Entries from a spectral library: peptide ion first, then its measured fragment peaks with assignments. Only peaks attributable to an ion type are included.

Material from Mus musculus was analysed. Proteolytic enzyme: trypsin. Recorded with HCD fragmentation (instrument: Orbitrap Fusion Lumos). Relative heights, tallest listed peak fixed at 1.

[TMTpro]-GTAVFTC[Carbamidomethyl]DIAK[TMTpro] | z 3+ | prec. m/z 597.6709
<peaks>
- (120.081,0.31) [immonium F]
- (221.129,0.04) [int. FT-CO]
- (231.113,0.04) [int. FT-H2O]
- (249.124,0.07) [int. FT]
- (262.086,0.04) [int. TC[Carbamidomethyl]]
- (276.065,0.18) [int. C[Carbamidomethyl]D]
- (305.215,0.05) [whole tag]
- (377.113,0.16) [int. TC[Carbamidomethyl]D]
- (451.320,0.50) [y1]
- (463.284,0.07) [b2]
- (506.326,0.04) [a3]
- (522.358,0.92) [y2]
- (524.181,0.06) [int. FTC[Carbamidomethyl]D]
- (534.321,0.46) [b3]
- (605.395,0.09) [a4]
- (633.390,1.00) [b4]
- (635.442,0.16) [y3]
- (750.469,0.13) [y4]
- (752.465,0.05) [a5]
- (780.459,0.41) [b5]
- (863.496,0.07) [b6-H2O]
- (881.507,0.11) [b6]
- (910.500,0.06) [y5]
- (1156.564,0.18) [b8]
</peaks>
Match confidence: high, 99%

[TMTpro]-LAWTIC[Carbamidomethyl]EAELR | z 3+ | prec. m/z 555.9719
<peaks>
- (158.092,0.04) [y1-NH3]
- (159.092,0.19) [immonium W]
- (175.119,0.20) [y1]
- (262.086,0.05) [int. C[Carbamidomethyl]E-CO]
- (271.178,0.05) [y2-NH3]
- (288.203,0.30) [y2]
- (290.081,0.11) [int. C[Carbamidomethyl]E]
- (305.215,0.05) [whole tag]
- (361.119,0.08) [int. C[Carbamidomethyl]EA]
- (389.183,0.04) [y6++]
- (390.303,0.07) [a1]
- (417.247,0.08) [y3]
- (418.299,0.32) [b1]
- (488.283,0.35) [y4]
- (489.336,0.56) [b2]
- (490.161,0.06) [int. C[Carbamidomethyl]EAE]
- (599.315,0.06) [y5-H2O]
- (617.326,0.33) [y5]
- (675.417,0.30) [b3]
- (748.470,0.04) [a4]
- (758.453,0.34) [b4-H2O]
- (760.332,0.08) [y6-NH3]
- (776.464,0.37) [b4]
- (777.357,1.00) [y6]
- (889.549,0.03) [b5]
- (890.443,0.27) [y7]
- (991.485,0.09) [y8]
</peaks>
Match confidence: high, 99%

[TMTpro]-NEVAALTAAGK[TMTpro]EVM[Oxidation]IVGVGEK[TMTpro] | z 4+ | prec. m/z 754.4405
<peaks>
- (305.216,0.16) [whole tag]
- (451.320,0.67) [y1]
- (490.331,0.09) [int. GK[TMTpro]]
- (548.301,0.19) [b2]
- (561.368,0.10) [int. AGK[TMTpro]]
- (580.363,0.26) [y2]
- (619.372,0.28) [a3]
- (637.385,1.00) [y3]
- (647.370,0.28) [b3]
- (718.400,0.41) [b4]
- (736.453,0.17) [y4]
- (761.448,0.09) [a5]
- (789.442,0.91) [b5]
- (793.475,0.71) [y5]
- (817.994,0.19) [b11++]
- (882.513,0.36) [b12++]
- (892.545,0.25) [y6]
- (902.528,0.21) [b6]
- (932.047,0.17) [b13++]
- (1003.577,0.10) [b7]
</peaks>
Match confidence: high, 99%

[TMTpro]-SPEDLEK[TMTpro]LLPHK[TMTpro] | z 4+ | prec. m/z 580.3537
<peaks>
- (199.108,0.08) [int. PE-CO]
- (227.103,0.11) [int. PE]
- (235.119,0.15) [int. PH]
- (294.693,0.35) [y2++]
- (305.215,0.30) [whole tag]
- (342.129,0.06) [int. PED]
- (343.220,0.48) [y3++]
- (392.247,0.25) [b1]
- (451.320,0.65) [y1]
- (461.305,0.11) [a2]
- (562.351,0.28) [int. EK[TMTpro]]
- (588.379,0.30) [y2]
- (618.342,0.12) [b3]
- (675.437,0.10) [int. LEK[TMTpro]]
- (685.433,1.00) [y3]
- (704.403,0.95) [b7++]
- (733.370,0.70) [b4]
- (760.946,0.59) [b8++]
- (817.488,0.23) [b9++]
- (846.456,0.14) [b5]
- (975.503,0.06) [b6]
</peaks>
Match confidence: high, 99%

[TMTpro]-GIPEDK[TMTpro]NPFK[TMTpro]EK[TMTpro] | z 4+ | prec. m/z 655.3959
<peaks>
- (305.215,0.39) [whole tag]
- (362.237,0.27) [b1]
- (447.326,0.22) [a2]
- (451.321,0.42) [y1]
- (475.321,1.00) [b2]
- (580.364,0.23) [y2]
- (601.717,0.24) [y7+++]
- (628.898,0.42) [y5++]
- (651.143,0.17) [p-NH3++++]
- (681.899,0.35) [b7++]
- (715.426,0.30) [y10+++]
- (806.476,0.19) [int. PFK[TMTpro]E]
- (816.437,0.34) [b5]
- (1072.630,0.20) [y10++]
</peaks>
Match confidence: high, 99%